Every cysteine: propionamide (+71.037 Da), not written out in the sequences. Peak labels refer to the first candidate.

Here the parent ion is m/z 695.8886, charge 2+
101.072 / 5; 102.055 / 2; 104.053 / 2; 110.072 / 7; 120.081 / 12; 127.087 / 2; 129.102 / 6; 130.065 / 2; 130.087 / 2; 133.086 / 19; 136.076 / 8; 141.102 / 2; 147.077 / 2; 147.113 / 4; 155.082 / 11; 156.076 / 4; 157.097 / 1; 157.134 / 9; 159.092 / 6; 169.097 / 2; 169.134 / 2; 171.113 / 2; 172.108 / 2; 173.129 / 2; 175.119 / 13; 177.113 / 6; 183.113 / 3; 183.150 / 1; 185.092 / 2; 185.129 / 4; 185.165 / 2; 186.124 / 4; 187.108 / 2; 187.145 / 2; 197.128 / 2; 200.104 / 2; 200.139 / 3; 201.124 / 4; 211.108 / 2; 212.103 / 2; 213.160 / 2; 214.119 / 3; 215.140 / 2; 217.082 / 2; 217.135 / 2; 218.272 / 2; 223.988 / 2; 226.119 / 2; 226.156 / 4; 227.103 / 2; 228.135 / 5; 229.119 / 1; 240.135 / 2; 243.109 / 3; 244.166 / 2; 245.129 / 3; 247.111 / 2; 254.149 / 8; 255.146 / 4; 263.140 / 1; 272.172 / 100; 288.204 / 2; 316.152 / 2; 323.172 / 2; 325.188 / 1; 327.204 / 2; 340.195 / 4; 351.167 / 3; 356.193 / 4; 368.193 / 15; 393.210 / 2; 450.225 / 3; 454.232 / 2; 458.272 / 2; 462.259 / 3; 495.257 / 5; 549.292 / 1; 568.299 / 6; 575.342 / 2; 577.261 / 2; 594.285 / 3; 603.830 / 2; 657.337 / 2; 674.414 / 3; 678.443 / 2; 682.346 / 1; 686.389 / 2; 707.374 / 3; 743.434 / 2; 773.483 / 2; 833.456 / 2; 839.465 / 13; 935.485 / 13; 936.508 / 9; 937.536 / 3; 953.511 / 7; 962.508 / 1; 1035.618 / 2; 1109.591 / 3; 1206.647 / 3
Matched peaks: y1 +R = 175.119, y2 +P = 272.172, y7 = 839.465, y8 +N = 953.511, y10 +GV = 1109.591, y11 +P = 1206.647, y11 2+ = 603.830, b2 +AL = 185.129, y2-NH3 = 255.146, y8-H2O = 935.485, a2 = 157.134, internal PGV = 254.149, internal PGVN = 368.193, internal NPEI = 454.232, internal PEILD = 568.299, internal PGVNPE = 594.285, E immonium = 102.055
Leading candidate: ALPGVNPEILDPR (98%)
Modifications: none | Elemental formula: C62H103N17O19 | Theoretical neutral mass: 1389.7616 Da | Cleavages seen: 6 of 12 | Observed mass: 1389.763 Da | Termini: one end was not made by the enzyme | Order not shown by the fragments: A1-L2, G4-V5, P7-D11

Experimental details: Proteins were subjected to digestion with trypsin. The instrument was Q Exactive.